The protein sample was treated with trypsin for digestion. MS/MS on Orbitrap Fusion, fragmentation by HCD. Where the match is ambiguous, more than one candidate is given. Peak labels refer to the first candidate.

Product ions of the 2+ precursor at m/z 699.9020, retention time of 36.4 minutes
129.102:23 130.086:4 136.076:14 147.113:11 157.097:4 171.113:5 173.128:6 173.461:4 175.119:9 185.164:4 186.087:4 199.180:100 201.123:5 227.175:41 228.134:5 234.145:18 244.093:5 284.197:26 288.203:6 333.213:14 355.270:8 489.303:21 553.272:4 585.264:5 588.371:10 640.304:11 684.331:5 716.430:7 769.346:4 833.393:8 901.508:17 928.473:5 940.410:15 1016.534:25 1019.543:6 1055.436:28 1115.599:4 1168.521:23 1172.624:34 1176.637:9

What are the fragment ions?
147.113 (y(1)+ +K); 234.145 (y(2)+ +S); 333.213 (y(3)+ +V); 489.303 (y(5)+ +GV); 588.371 (y(6)+ +V); 716.430 (y(7)+ +Q); 901.508 (y(9)+ +GQ); 1016.534 (y(10)+ +D); 1115.599 (y(11)+ +V); 1172.624 (y(12)+ +G); 227.175 (b(2)+ +LI); 284.197 (b(3)+ +G); 129.102 (y(1)-H2O+); 130.086 (y(1)-NH3+); 199.180 (a(2)+); 157.097 (int(GV)); 171.113 (int(IG)); 186.087 (int(GQ)); 228.134 (int(QV))

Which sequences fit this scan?
LIGVDGQQVGVVSK
Confidence: 0.99
Runners-up: none